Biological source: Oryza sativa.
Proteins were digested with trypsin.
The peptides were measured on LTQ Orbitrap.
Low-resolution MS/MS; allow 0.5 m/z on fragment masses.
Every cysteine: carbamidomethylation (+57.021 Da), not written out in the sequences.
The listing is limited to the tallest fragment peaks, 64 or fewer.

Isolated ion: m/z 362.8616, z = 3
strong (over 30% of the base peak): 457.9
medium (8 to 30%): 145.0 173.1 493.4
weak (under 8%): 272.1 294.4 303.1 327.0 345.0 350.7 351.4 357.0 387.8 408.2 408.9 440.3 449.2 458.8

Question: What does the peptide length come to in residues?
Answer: Residues: 9.

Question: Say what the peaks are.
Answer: 145.0 = a_2 | 173.1 = b_2 | 303.1 = y_2 | 350.7 = y_5^2 | 408.2 = y_6^2 | 457.9 = y_7^2 | 493.4 = y_8^2

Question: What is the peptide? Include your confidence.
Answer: TAVDLFHQR, probability 0.99

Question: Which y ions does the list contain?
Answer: y2, y5, y6, y7 and y8.

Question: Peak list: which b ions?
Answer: b2.